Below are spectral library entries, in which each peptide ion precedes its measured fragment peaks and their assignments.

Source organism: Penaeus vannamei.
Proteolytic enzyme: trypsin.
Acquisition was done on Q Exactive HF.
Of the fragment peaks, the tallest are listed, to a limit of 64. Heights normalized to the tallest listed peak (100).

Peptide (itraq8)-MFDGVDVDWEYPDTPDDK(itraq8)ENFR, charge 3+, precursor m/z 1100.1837
102.055 12 imm E
110.072 18
130.065 45
136.076 74 imm Y
139.087 15
141.093 44
145.100 18
147.111 37
149.116 14
155.081 12
157.097 11 GV internal
159.091 100 imm W
159.104 13
163.111 11
175.120 32 y1
201.182 35
203.184 78
205.190 27
213.087 22 PD internal
215.103 13 VD internal
219.193 34
221.194 55
223.201 22
227.102 14
229.154 12
253.079 83
255.085 12
302.112 12 DW internal
305.207 30
314.134 12 PDT internal
330.130 11 DVD internal
404.274 11
436.245 74 b1
451.314 23
499.287 46 y5++
556.800 33 y6++
557.314 17
583.319 18 b2
662.845 26 y8++
691.355 17
698.343 66 b3
713.366 65 y9++
755.365 18 b4
791.454 17
819.404 64 y11++
854.438 33 b5
879.971 17
880.469 22
900.935 22 y12++
969.458 59 b6
997.575 27 y5
1058.500 18 y14++
1068.535 20 b7
1082.511 12
1112.592 17 y6
1183.554 87 b8
1301.590 11
1324.685 27 y8
1369.628 16 b9
1425.724 21 y9
1498.679 35 b10
1540.723 13
1637.796 52 y11
1661.743 12 b11
Assignment confidence: 0.99